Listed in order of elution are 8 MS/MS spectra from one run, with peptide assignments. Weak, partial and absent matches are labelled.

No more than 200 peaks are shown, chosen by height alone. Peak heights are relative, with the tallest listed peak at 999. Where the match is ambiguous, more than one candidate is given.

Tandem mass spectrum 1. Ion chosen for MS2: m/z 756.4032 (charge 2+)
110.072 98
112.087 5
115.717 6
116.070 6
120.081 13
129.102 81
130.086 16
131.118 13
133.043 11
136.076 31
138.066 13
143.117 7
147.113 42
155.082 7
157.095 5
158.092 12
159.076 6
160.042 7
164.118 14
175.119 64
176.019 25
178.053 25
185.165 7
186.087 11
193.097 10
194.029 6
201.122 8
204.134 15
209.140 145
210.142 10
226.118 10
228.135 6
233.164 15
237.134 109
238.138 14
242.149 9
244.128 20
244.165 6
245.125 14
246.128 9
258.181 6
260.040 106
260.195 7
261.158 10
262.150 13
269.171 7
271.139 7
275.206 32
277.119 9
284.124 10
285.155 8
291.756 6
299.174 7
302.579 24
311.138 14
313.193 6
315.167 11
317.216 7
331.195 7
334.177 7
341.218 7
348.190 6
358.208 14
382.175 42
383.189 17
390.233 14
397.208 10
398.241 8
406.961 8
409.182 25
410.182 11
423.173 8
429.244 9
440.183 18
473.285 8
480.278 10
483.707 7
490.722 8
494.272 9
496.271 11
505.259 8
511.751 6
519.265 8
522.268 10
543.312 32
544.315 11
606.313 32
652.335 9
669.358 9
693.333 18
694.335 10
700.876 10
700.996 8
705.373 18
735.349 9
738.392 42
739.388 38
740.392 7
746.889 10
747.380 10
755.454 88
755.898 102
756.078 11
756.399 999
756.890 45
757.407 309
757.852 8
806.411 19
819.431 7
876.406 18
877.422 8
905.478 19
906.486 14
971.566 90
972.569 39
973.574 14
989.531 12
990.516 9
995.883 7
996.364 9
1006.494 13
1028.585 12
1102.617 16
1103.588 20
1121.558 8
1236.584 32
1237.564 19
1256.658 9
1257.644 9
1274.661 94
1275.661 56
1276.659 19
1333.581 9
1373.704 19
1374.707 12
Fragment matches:
mz,ion
147.11,y1 +K
275.21,y2 +K
390.23,y3 +D
606.31,y5 +SE
705.37,y6 +V
989.53,y9 +GNI
1102.62,y10 +L
1274.66,y12 +GD
1373.70,y13 +V
237.13,b2 +HV
409.18,b4 +GD
522.27,b5 +L
693.33,b7 +GN
806.41,b8 +I
905.48,b9 +V
1121.56,b11 +SE
1236.58,b12 +D
129.10,y1-H2O
130.09,y1-NH3
258.18,y2-NH3
1256.66,y12-H2O
1257.64,y12-NH3
209.14,a2
494.27,a5
746.89,prec-H2O++
747.38,prec-NH3++
755.90,prec++
285.16,int LGN
398.24,int LGNI
110.07,Imm-H
210.14,a2 M+1
238.14,b2 M+1
410.18,b4 M+1
694.34,b7 M+1
756.40,prec++ M+1
906.49,b9 M+1
1275.66,y12 M+1
1276.66,y12 M+2
1374.71,y13 M+1
Top candidate: HVGDLGNIVSEDKK via the M+1 peak
Estimated confidence: 90%
Formula: C64H107N19O23 | Share of listed intensity explained: 55% | Backbone bonds with an ion: 10 of 13 | Protein: superoxide dismutase (GEV33_011676, A0A8J6L7V8) | Neutral mass: 1510.792 Da (M+1 peak)

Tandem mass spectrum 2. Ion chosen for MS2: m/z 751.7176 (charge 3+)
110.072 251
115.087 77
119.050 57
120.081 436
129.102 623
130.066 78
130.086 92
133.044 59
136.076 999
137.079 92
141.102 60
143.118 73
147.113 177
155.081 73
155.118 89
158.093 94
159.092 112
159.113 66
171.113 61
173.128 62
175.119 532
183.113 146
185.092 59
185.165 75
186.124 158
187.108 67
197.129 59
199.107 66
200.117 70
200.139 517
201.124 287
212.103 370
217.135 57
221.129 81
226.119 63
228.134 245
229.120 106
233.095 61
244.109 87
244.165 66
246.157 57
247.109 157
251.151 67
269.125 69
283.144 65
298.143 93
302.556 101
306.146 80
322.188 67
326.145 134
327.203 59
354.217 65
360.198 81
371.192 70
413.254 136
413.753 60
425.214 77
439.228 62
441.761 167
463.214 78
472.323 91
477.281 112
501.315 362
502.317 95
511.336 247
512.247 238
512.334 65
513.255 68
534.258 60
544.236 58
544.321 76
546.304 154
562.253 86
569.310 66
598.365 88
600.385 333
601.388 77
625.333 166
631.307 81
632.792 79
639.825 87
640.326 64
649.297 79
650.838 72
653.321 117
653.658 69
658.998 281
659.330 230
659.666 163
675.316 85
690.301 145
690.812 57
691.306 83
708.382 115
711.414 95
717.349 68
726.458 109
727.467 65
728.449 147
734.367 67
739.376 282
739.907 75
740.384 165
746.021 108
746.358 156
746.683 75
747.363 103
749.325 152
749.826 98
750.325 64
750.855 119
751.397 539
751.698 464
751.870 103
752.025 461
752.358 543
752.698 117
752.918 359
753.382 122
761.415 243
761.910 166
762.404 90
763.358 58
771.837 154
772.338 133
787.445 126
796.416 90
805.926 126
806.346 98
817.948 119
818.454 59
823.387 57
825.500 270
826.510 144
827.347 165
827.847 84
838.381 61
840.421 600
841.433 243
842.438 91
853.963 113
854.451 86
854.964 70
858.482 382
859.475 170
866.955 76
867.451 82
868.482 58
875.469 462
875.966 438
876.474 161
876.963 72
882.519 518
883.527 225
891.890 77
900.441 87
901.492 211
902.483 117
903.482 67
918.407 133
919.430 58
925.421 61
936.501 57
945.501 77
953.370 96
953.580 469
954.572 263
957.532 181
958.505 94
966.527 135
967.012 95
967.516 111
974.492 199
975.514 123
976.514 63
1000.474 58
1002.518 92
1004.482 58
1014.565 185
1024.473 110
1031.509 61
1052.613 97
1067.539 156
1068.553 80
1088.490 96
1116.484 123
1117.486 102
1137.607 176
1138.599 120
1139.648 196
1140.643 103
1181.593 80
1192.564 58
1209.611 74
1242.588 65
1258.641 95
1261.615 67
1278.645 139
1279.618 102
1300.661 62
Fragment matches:
mz,ion
175.12,y1 +R
425.21,y3 +SY
512.25,y4 +S
625.33,y5 +L
739.38,y6 +N
840.42,y7 +T
1181.59,y10 +NNL
1278.65,y11 +P
639.83,y11++
228.13,b2 +NI
413.25,b4 +GK
974.49,b9
158.09,y1-NH3
1261.62,y11-NH3
631.31,y11-NH3++
200.14,a2
326.15,int PNN
439.23,int PNNL
562.25,int PFSTE
120.08,Imm-F
136.08,Imm-Y
137.08,Imm-Y M+1
513.26,y4 M+1
640.33,y11++ M+1
740.38,y6 M+1
Top candidate: NIGKPFSTEPNNLTNLSSYR via the M+1 peak
Estimated confidence: 99%
Formula: C98H154N28O33 | Share of listed intensity explained: 20% | Backbone bonds with an ion: 10 of 19 | Protein: Intraflagellar transport protein 122 homolog (GEV33_013072, A0A8J6H7W0) | Neutral mass: 2252.131 Da (M+1 peak)

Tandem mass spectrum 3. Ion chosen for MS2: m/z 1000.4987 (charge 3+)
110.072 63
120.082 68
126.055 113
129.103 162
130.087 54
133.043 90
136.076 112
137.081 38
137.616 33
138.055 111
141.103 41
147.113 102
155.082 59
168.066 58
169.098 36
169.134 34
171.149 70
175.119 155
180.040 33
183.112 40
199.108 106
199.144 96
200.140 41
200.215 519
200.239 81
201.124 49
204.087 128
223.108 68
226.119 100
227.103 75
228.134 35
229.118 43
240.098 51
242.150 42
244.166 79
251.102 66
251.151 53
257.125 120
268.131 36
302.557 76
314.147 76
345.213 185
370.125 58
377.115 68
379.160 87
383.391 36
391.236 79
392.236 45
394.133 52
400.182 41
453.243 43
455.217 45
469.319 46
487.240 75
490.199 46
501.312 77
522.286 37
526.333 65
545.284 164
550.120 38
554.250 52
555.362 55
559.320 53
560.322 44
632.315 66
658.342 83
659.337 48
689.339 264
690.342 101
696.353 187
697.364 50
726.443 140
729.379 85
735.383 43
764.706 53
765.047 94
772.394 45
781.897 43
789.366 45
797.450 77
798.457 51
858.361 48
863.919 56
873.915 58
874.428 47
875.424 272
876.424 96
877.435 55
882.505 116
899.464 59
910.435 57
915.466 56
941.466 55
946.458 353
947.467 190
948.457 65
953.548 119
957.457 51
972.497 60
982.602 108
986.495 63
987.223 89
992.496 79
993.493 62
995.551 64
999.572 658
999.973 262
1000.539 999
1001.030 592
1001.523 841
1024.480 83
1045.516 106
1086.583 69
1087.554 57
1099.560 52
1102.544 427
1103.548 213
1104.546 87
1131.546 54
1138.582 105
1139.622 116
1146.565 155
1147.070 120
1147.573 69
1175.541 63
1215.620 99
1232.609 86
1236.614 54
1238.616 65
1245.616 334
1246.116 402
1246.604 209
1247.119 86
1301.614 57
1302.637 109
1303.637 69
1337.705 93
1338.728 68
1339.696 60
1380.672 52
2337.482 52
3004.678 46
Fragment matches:
mz,ion
147.11,y1 +K
244.17,y2 +P
345.21,y3 +T
658.34,y6 +PSE
729.38,y7 +A
1131.55,y11
1232.61,y12 +T
957.46,y19++
696.35,b6
1086.58,b10
129.10,y1-H2O
130.09,y1-NH3
229.12,y4-NH3++
948.46,y19-H2O++
Top candidate: LPEQEVPPPVPAPQ[+0.9840]DTATDTSVAPSETPK
Estimated confidence: 80%
Runners-up: LPEQEVPPPVPAPQDTATDTSVAPSETPK via the M+1 peak - 10%
Protein: glycogenin glucosyltransferase (GEV33_004062, A0A8J6HH77) | Neutral mass: 2998.474 Da

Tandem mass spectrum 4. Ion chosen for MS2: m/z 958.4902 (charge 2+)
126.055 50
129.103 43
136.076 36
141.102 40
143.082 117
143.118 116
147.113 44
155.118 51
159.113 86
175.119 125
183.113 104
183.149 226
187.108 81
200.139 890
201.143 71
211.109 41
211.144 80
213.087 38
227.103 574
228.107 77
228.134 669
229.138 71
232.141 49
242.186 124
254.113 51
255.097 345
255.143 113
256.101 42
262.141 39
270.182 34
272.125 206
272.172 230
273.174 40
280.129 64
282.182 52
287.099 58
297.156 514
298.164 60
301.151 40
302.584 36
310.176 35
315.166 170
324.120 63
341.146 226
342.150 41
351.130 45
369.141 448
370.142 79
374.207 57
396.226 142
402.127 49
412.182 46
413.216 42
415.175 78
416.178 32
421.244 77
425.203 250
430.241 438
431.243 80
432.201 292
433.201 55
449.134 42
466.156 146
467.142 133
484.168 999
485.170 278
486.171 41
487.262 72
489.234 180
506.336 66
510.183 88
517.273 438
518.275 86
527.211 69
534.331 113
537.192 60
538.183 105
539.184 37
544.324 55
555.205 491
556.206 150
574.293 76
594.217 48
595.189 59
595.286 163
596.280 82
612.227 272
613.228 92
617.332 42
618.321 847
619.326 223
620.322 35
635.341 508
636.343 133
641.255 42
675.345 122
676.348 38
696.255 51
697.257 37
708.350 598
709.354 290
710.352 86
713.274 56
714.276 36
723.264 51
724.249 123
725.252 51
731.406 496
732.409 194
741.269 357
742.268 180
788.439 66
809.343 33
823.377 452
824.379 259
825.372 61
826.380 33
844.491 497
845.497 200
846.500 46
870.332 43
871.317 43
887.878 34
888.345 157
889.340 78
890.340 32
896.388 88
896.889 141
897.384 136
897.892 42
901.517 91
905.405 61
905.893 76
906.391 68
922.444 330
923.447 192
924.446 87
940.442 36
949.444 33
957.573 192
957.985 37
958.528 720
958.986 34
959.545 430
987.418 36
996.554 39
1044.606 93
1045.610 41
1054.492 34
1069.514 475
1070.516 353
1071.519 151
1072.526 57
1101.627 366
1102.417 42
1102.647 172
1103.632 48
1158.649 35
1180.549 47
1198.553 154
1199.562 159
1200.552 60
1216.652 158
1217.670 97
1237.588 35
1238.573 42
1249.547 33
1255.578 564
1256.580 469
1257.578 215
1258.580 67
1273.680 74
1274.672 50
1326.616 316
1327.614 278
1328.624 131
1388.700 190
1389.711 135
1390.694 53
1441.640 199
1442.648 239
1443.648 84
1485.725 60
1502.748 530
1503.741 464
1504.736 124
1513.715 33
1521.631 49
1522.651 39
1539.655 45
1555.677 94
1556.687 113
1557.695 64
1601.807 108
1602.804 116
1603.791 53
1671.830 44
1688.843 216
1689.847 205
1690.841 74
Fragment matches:
mz,ion
175.12,y1 +R
232.14,y2 +G
430.24,y4 +PT
517.27,y5 +S
618.32,y6 +T
731.41,y7 +I
844.49,y8 +L
1044.61,y10 +SI
1101.63,y11 +G
1216.65,y12 +D
1388.70,y13 +D[+57.0215]
1502.75,y14 +N
1601.81,y15 +V
1688.84,y16 +S
228.13,b2 +NI
315.17,b3 +S
413.22,y4-NH3
1485.73,y14-NH3
1671.83,y16-NH3
211.11,b2-NH3
297.16,b3-H2O
396.23,b4-H2O
200.14,a2
301.15,int SVN
402.13,int ND[+57.0215]D
201.14,a2 M+1
229.14,b2 M+1
431.24,y4 M+1
518.28,y5 M+1
619.33,y6 M+1
732.41,y7 M+1
845.50,y8 M+1
846.50,y8 M+2
1045.61,y10 M+1
1389.71,y13 M+1
1503.74,y14 M+1
1504.74,y14 M+2
1602.80,y15 M+1
1689.85,y16 M+1
1690.84,y16 M+2
Top candidate: NISVND[+57.0215]DGSILITSPTGR
Estimated confidence: 60%
Runners-up: NISVNDD[+57.0215]GSILITSPTGR - 10%
Neutral mass: 1914.966 Da

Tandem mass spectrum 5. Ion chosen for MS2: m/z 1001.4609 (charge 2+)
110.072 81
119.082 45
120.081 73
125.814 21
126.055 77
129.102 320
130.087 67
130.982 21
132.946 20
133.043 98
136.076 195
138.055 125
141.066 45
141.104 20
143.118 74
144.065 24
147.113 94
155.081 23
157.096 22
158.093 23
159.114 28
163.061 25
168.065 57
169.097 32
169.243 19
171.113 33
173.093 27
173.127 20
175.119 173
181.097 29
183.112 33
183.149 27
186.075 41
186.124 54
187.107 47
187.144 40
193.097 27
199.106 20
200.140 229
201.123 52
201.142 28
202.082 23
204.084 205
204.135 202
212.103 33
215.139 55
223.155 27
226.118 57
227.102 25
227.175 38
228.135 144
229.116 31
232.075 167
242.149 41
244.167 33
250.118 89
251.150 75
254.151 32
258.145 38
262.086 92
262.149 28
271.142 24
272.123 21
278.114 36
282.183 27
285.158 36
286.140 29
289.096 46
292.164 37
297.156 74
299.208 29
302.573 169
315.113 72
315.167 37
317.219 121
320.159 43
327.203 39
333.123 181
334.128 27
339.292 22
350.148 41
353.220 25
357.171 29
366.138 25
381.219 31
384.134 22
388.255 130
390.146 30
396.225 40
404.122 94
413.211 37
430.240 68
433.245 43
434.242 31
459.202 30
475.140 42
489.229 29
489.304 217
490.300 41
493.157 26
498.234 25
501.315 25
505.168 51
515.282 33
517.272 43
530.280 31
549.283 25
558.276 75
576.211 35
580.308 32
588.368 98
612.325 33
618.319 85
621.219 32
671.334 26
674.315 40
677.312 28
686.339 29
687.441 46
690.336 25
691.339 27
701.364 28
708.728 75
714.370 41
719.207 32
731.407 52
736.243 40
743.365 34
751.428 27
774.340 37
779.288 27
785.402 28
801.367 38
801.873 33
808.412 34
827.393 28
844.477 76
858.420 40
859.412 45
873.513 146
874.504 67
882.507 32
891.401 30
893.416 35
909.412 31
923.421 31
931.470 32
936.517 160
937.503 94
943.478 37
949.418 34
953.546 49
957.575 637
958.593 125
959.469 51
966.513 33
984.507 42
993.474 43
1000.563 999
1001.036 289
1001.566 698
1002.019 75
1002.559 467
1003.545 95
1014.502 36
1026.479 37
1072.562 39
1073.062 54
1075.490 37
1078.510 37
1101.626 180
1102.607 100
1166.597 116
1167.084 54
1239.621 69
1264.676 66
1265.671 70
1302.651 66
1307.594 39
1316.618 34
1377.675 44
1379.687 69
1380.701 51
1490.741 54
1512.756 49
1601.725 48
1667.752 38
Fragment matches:
mz,ion
147.11,y1 +K
204.14,y2 +G
317.22,y3 +L
388.26,y4 +A
489.30,y5 +T
588.37,y6 +V
687.44,y7 +V
873.51,y9 +GE
1101.63,y11 +VE
1264.68,y12 +Y
1379.69,y13 +D
232.08,b2 +C[+57.0215]A
333.12,b3 +T
493.16,b4 +C[+57.0215]
621.22,b5 +Q
736.24,b6 +D
129.10,y1-H2O
130.09,y1-NH3
186.12,y2-H2O
187.11,y2-NH3
299.21,y3-H2O
1490.74,y14-NH3
315.11,b3-H2O
475.14,b4-H2O
719.21,b6-NH3
133.04,a1
204.08,a2
242.15,int ALG
286.14,int VEG
390.15,int TC[+57.0215]Q
404.12,int C[+57.0215]QD
505.17,int TC[+57.0215]QD
136.08,Imm-Y
334.13,b3 M+1
1265.67,y12 M+1
1380.70,y13 M+1
Top candidate: C[+57.0215]ATC[+57.0215]QDYVEGEVVTALGK via the M+2 peak
Estimated confidence: 99%
Formula: C83H134N22O31S2 | Share of listed intensity explained: 26% | Backbone bonds with an ion: 14 of 17 | Neutral mass: 2000.907 Da (M+2 peak)

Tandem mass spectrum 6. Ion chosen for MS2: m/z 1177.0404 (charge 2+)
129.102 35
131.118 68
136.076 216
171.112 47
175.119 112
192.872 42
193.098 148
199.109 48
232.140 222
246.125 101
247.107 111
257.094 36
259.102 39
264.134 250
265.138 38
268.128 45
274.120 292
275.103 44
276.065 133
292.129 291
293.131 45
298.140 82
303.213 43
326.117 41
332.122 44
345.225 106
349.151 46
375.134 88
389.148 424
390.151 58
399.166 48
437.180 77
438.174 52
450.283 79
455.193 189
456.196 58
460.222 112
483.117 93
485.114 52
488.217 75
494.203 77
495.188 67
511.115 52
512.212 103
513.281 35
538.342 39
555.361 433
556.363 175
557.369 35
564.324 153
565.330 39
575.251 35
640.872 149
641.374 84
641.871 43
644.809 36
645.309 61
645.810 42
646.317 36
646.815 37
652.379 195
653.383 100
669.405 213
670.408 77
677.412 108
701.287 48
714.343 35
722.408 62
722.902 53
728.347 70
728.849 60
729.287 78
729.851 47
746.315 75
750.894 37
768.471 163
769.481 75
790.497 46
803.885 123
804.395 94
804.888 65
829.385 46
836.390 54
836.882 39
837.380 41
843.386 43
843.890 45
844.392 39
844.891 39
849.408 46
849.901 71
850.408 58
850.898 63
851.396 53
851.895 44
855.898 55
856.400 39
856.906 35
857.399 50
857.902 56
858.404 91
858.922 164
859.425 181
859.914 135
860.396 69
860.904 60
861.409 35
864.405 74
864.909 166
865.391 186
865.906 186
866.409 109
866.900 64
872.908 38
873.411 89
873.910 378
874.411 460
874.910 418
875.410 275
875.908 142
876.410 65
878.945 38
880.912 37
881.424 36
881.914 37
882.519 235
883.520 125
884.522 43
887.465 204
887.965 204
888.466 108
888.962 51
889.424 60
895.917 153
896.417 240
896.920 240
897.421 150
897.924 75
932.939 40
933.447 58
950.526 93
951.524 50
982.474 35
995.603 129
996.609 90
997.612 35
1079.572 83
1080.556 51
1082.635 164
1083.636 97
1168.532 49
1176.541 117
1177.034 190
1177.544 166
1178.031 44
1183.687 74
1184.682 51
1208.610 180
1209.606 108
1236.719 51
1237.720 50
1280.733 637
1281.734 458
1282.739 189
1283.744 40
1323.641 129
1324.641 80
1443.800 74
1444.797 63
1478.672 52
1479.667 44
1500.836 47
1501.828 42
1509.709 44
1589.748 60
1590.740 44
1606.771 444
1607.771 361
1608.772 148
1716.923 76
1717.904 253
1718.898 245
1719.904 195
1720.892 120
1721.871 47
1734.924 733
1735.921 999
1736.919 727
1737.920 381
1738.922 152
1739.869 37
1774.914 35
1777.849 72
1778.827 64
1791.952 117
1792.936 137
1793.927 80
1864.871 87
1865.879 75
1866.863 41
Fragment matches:
mz,ion
303.21,y2 +RK
450.28,y3 +F
564.32,y4 +N
677.41,y5 +L
790.50,y6 +L
950.53,y7 +C[+57.0215]
1079.57,y8 +E
1208.61,y9 +E
1323.64,y10 +D
1509.71,y11 +W
1606.77,y12 +P
803.89,y12++
1777.85,y14 +GN
889.42,y14++
1864.87,y15 +S
932.94,y15++
982.47,y16++ +V
274.12,b2 +LC[+57.0215]
389.15,b3 +D
488.22,b4 +V
575.25,b5 +S
746.32,b7 +GN
129.10,y1-H2O
1589.75,y12-NH3
880.91,y14-NH3++
729.29,b7-NH3
246.13,a2
460.22,a4
1176.54,prec++
259.10,int SGN
375.13,int C[+57.0215]DV
399.17,int PWD
390.15,b3 M+1
565.33,y4 M+1
933.45,y15++ M+1
951.52,y7 M+1
1177.03,prec++ M+1
1177.54,prec++ M+2
1209.61,y9 M+1
1324.64,y10 M+1
1590.74,y12-NH3 M+1
1607.77,y12 M+1
1608.77,y12 M+2
1865.88,y15 M+1
Top candidate: LC[+57.0215]DVSGNPWDEEC[+57.0215]LLNFRK via the M+1 peak
Estimated confidence: 99%
Formula: C101H154N28O33S2 | Share of listed intensity explained: 20% | Backbone bonds with an ion: 15 of 18 | Protein: Uncharacterized protein (GEV33_013483, A0A8J6H768) | Neutral mass: 2352.066 Da (M+1 peak)

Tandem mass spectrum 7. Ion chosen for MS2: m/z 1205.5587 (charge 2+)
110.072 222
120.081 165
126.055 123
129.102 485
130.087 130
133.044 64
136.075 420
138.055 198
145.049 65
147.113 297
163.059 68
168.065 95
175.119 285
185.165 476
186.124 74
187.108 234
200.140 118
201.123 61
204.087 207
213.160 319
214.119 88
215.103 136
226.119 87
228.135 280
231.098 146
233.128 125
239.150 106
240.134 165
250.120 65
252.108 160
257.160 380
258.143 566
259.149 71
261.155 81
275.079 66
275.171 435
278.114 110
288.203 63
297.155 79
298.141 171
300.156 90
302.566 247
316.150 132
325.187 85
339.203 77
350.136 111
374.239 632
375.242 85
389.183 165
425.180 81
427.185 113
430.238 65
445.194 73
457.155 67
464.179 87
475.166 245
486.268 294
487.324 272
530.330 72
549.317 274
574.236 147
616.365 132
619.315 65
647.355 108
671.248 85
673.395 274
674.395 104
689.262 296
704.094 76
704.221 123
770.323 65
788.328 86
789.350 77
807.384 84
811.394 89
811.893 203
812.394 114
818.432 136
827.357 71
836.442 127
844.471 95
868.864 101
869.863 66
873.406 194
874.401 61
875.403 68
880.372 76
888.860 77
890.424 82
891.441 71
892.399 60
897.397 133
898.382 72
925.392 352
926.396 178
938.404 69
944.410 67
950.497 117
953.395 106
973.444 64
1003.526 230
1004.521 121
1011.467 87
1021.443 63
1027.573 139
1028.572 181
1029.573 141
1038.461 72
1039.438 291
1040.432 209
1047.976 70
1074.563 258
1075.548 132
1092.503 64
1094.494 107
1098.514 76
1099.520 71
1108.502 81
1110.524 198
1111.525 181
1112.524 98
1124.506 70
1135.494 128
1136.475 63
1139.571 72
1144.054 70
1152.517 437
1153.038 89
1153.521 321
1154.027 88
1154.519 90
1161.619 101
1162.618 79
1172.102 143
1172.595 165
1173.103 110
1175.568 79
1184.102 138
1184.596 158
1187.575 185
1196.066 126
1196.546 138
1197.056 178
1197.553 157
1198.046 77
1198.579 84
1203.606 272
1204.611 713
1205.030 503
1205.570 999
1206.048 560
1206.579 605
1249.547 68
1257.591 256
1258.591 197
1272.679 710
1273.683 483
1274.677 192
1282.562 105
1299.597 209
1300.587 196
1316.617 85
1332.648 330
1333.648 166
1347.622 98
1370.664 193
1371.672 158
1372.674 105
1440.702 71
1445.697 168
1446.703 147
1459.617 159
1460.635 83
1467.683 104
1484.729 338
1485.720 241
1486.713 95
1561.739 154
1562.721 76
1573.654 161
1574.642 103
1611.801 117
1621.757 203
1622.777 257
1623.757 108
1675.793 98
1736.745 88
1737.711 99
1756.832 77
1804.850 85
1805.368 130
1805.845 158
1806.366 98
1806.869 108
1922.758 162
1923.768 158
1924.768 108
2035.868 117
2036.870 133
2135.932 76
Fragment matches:
mz,ion
147.11,y1 +K
275.17,y2 +Q
374.24,y3 +V
487.32,y4 +I
616.37,y5 +E
673.40,y6 +G
836.44,y7 +Y
950.50,y8 +N
1110.52,y9 +C[+57.0215]
1257.59,y10 +F
1370.66,y11 +L
1484.73,y12 +N
811.39,y13++ +H
215.10,b2 +DV
316.15,b3 +T
445.19,b4 +E
574.24,b5 +E
689.26,b6 +D
788.33,b7 +V
925.39,b8 +H
1039.44,b9 +N
1152.52,b10 +L
1299.60,b11 +F
1459.62,b12 +C[+57.0215]
1573.65,b13 +N
868.86,b14++ +Y
2035.87,b17 +GEI
129.10,y1-H2O
130.09,y1-NH3
257.16,y2-H2O
258.14,y2-NH3
818.43,y7-H2O
1092.50,y9-H2O
1467.68,y12-NH3
298.14,b3-H2O
427.19,b4-H2O
671.25,b6-H2O
770.32,b7-H2O
1135.49,b10-NH3
1282.56,b11-NH3
888.86,b15-NH3++
187.11,a2
897.40,a8
1196.55,prec-NH3++
185.17,int IV-CO
200.14,int NL-CO
201.12,int VT
213.16,int IV
228.14,int NL
231.10,int TE
250.12,int NY-CO
252.11,int HN
275.08,int C[+57.0215]N
278.11,int NY
300.16,int GEI
350.14,int YGE
464.18,int NYGE
475.17,int TEED
110.07,Imm-H
120.08,Imm-F
133.04,Imm-C(cam)
136.08,Imm-Y
259.15,y2-NH3 M+1
375.24,y3 M+1
674.40,y6 M+1
811.89,y13++ M+1
812.39,y13++ M+2
926.40,b8 M+1
1111.53,y9 M+1
1112.52,y9 M+2
1153.52,b10 M+1
1154.52,b10 M+2
1197.06,prec-NH3++ M+1
1197.55,prec-NH3++ M+2
1198.05,prec-NH3++ M+3
1258.59,y10 M+1
1371.67,y11 M+1
1372.67,y11 M+2
1485.72,y12 M+1
1486.71,y12 M+2
2036.87,b17 M+1
Top candidate: DVTEEDVHNLFC[+57.0215]NYGEIVQK via the M+1 peak
Estimated confidence: 99%
Formula: C104H157N27O37S | Share of listed intensity explained: 46% | Backbone bonds with an ion: 18 of 19 | Protein: non-specific serine/threonine protein kinase (GEV33_012976, A0A8J6L311) | Neutral mass: 2409.103 Da (M+1 peak)

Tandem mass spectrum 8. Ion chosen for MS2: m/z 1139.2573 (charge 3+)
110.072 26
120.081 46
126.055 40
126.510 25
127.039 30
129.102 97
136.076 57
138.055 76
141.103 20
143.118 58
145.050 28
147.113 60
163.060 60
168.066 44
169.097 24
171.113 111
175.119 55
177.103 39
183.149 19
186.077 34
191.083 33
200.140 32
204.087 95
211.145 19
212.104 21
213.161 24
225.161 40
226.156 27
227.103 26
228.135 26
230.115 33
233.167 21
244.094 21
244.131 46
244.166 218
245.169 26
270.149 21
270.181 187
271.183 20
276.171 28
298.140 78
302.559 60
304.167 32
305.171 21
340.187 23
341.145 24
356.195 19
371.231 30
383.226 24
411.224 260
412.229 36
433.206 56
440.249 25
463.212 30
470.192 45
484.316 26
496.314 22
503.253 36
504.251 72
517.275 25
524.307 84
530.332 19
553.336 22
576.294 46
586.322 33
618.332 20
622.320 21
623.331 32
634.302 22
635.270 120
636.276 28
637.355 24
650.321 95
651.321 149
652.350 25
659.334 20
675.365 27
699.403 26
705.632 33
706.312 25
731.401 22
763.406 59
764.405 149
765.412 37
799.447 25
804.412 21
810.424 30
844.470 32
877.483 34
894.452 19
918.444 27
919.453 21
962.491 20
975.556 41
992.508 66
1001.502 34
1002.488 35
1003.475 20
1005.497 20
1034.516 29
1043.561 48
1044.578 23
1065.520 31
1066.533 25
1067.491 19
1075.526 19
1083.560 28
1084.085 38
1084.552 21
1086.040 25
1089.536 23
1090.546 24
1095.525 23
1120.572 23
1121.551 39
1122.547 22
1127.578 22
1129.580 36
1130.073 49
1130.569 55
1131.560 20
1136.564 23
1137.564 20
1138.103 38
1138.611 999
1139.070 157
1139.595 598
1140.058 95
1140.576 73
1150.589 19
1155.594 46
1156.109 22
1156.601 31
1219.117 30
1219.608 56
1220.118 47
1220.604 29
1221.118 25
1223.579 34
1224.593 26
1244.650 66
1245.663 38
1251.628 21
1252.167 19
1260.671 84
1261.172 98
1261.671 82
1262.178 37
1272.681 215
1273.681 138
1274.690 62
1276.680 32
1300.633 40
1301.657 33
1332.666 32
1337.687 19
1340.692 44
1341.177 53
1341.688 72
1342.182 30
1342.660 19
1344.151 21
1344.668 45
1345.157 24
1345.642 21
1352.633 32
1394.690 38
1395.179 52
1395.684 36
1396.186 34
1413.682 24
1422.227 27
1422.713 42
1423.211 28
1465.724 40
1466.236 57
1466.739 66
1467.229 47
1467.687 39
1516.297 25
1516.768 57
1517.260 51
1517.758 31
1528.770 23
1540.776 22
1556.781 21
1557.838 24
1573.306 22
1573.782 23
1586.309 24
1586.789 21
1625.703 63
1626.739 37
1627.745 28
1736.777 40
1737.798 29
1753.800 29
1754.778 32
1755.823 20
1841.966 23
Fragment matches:
mz,ion
147.11,y1 +K
244.17,y2 +P
586.32,y5 +LND
699.40,y6 +I
975.56,y8 +LY
1244.65,y11 +PGD
1083.56,y18++
1155.59,y20++ +GS
1260.67,y22++ +PL
1340.69,y23++ +C[+57.0215]
1422.23,y24++ +Y
1465.72,y25++ +S
171.11,b2 +GI
270.18,b3 +V
484.32,b5 +LT
894.45,b8 +SYC[+57.0215]
129.10,y1-H2O
226.16,y2-H2O
844.47,y7-H2O
1129.58,y10-H2O
1252.17,y22-NH3++
1413.68,y24-NH3++
553.34,b6-H2O
143.12,a2
659.33,int PGDLYI
136.08,Imm-Y
245.17,y2 M+1
271.18,b3 M+1
1245.66,y11 M+1
1261.17,y22++ M+1
1261.67,y22++ M+2
1262.18,y22++ M+3
1466.24,y25++ M+1
1466.74,y25++ M+2
1467.23,y25++ M+3
Top candidate: GIVLTSYC[+57.0215]PLGSPERPWQKPGDLYILNDPK via the M+2 peak
Estimated confidence: 90%
Formula: C156H241N39O45S | Share of listed intensity explained: 19% | Backbone bonds with an ion: 14 of 29 | Protein: NADP-dependent oxidoreductase domain-containing protein (GEV33_012277, A0A8J6H9C6) | Neutral mass: 3414.750 Da (M+2 peak)

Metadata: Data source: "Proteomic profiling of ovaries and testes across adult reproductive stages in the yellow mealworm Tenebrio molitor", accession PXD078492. Sample: Tenebrio molitor. Experimental condition: material: ovary; time: 1 days post-eclosion. The digest was prepared with trypsin. Peptides were fragmented with HCD and the spectra were recorded on Q Exactive HF.